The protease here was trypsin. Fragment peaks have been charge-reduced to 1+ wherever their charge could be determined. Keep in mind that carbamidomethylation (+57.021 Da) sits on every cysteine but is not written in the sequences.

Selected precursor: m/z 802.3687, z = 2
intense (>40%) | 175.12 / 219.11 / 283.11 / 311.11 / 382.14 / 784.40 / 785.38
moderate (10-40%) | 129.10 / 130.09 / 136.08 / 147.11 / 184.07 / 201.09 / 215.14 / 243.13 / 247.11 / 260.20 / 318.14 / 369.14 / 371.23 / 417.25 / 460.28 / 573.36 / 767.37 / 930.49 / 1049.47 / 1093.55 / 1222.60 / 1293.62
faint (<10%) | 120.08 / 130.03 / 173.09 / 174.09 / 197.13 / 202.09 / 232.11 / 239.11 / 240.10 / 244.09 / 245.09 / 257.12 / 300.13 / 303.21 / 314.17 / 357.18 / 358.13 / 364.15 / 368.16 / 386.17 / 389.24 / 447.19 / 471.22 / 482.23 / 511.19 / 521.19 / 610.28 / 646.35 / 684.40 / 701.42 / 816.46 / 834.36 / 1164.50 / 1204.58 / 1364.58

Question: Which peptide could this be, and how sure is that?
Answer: M[Oxidation]YAEYNDQLAEIK
Certainty: high

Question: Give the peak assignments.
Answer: a2+ (283.11), b2+ (311.11), b3+ (382.14), imm(Y) (136.08), y2+ (260.20), y4+ (460.28), b3-CH4SO+ (318.14), y1+ (147.11), b2-CH4SO+ (247.11), y11+ (1293.62), y9+ (1093.55), y1-H2O+ (129.10), y10+ (1222.60), internal-EI-CO (215.14), internal-AE (201.09), y8+ (930.49), y3-H2O+ (371.23), internal-EI (243.13), y1-NH3+ (130.09), y5+ (573.36), y6+ (701.42), y3+ (389.24), b4+ (511.19), internal-DQ (244.09), internal-LAE (314.17), internal-NDQ (358.13), internal-NDQL (471.22), internal-AE-CO (173.09), y6-NH3+ (684.40), internal-YAE (364.15), internal-DQL (357.18), y10-H2O+ (1204.58), b4-CH4SO+ (447.19)

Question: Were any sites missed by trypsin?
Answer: Count: 0.

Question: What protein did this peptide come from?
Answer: Protein HIRA (LOC118266672, A0A9R0EIE6, Spodoptera frugiperda), residues 889 to 901.

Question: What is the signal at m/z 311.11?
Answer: The ion observed at m/z 311.11 is b2+. It represents the first 2 residues (MY), charge 1+.